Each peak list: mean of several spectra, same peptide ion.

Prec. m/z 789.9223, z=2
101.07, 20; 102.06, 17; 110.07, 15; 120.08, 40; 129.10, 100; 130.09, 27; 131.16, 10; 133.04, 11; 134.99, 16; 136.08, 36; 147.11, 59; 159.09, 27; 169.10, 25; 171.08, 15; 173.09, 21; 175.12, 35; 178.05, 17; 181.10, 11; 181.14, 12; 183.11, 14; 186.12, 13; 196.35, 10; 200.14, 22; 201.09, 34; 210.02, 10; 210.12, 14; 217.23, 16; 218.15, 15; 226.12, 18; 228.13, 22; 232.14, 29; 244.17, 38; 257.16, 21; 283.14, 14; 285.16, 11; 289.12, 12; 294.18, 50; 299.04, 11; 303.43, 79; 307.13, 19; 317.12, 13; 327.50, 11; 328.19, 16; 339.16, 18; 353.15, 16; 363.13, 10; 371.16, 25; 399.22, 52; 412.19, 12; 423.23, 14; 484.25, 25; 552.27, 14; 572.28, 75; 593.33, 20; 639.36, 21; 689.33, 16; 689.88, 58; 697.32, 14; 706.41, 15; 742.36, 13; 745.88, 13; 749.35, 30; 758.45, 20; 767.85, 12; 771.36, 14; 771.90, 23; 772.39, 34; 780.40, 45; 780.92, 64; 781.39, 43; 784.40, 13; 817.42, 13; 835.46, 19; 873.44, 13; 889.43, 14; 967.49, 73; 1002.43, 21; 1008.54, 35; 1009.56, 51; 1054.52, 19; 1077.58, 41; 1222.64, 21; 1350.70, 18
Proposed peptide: AETSINKEIGLEFK, secure
PTMs: none | Elemental formula: C70H115N17O24 | Calculated mass: 1577.8301 Da | Share of listed intensity explained: 34%
Peak assignments: immonium E (102.06); immonium F (120.08); y1-H2O (129.10); y1-NH3 (130.09); y1 (147.11); a2 (173.09); b2 (201.09); y2 (294.18); b4-H2O (371.16); y3 (423.23); b5-H2O (484.25); y5 (593.33); y11²⁺ (639.36); y12²⁺ (689.88); y6 (706.41); y13-NH3²⁺ (745.88); prec-H2O²⁺ (780.92); prec-NH3²⁺ (781.39); y7 (835.46); b8 (873.44); y9 (1077.58)

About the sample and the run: Source organism: Escherichia coli. Fragmentation was done with HCD.